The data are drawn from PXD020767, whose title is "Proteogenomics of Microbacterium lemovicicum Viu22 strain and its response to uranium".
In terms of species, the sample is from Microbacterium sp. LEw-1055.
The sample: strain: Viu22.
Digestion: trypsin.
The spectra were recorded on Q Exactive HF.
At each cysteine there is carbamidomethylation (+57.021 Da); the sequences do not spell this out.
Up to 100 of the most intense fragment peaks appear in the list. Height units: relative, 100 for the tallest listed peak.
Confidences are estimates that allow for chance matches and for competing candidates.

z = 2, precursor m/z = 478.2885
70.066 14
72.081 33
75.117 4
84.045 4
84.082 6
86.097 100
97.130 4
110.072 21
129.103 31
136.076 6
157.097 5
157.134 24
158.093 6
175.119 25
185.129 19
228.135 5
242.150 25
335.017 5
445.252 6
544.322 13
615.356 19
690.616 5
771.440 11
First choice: LAGVAVAAQR
Confidence in the match: almost certain
Chemical formula: C41H74N14O12
Bond coverage: 6 of 9
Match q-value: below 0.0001
Neutral mass: 954.562 Da
Residues the ladder does not order: L1-A2, A7-Q9
Fragment matches:
immonium V	72.08
immonium Q-NH3	84.05
immonium L/I	86.10
int. GV-CO	129.10
int. GV	157.10
a2	157.13
y1-NH3	158.09
y1	175.12
b2	185.13
int. AGV	228.14
b3	242.15
y4	445.25
y5	544.32
y6	615.36
y8	771.44